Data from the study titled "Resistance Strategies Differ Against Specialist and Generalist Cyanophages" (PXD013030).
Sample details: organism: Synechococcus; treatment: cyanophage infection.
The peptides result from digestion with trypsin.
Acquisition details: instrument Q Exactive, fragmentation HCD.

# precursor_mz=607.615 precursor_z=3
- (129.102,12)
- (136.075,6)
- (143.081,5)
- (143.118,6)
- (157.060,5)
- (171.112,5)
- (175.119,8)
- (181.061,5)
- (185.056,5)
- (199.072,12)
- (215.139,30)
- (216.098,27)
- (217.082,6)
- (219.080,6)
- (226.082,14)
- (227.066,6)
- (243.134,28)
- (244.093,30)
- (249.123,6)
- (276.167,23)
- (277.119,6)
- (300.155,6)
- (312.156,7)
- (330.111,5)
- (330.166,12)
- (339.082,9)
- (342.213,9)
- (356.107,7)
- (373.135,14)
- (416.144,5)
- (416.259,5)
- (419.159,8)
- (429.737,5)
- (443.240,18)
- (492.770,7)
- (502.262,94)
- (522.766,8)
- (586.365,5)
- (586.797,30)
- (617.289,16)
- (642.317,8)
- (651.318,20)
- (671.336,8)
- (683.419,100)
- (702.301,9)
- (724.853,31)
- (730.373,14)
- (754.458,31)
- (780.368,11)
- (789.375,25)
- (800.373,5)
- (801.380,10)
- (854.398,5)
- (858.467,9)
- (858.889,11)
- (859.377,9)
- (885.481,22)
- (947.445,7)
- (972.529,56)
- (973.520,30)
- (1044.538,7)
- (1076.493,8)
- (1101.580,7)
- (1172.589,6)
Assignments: nothing assigned
Peptide call: unidentified